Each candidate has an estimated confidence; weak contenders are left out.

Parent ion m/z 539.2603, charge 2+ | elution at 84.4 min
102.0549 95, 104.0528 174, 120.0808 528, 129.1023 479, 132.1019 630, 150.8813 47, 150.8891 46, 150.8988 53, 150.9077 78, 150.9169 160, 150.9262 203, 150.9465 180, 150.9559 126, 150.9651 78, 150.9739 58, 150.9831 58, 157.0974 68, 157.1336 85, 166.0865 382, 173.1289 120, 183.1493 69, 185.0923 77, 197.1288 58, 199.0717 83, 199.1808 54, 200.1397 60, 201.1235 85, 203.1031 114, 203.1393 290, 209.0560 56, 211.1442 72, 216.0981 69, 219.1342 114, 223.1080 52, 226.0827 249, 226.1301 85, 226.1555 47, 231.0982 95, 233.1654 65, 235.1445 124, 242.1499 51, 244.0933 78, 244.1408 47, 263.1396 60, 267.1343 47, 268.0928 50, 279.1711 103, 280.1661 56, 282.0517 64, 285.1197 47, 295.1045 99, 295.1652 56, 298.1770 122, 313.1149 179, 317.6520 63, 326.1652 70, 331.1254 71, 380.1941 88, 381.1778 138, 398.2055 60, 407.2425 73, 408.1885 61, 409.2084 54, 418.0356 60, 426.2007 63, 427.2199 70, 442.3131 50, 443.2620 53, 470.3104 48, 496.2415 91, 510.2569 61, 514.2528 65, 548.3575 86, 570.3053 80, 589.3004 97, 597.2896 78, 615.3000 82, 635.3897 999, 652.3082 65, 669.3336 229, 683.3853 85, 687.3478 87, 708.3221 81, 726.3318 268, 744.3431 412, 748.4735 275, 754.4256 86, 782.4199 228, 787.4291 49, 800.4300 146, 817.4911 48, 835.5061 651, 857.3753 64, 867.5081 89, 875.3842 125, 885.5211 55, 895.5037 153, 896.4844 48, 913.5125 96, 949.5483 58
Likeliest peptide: SPLSETEMAL (prob. 0.98)
Mods: none
Molecular formula: C45H76N10O18S
Intensity explained: 22%
Cleavages seen: 7 of 9
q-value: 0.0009
Stretches of unproven order: S1-P2, S4-E5
Fragment matches: y1 (132.1019), y2 (203.1393), b2 (185.0923), b3 (298.1770), b5 (514.2528), b6 (615.3000), b7 (744.3431), b8 (875.3842), b3-H2O (280.1661), b5-H2O (496.2415), b6-H2O (597.2896), b7-H2O (726.3318), b8-H2O (857.3753), a2 (157.0974), internal PLSE (427.2199), E immonium (102.0549), M immonium (104.0528)

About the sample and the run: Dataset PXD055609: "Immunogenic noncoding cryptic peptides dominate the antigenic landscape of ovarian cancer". Derived from Homo sapiens. Tumor tissue or ascites cells lysed in detergent buffer, precleared on Protein A-Sepharose, HLA class I-peptide complexes immunoaffinity-enriched, peptides eluted with 1% TFA and C18 stage-tip purified; LC-MS/MS on Orbitrap Eclipse, searched against RNA-seq-derived noncoding database. Take into account that no protease digestion was applied to these peptides. Instrument used: Orbitrap Eclipse. Fragmentation used: HCD.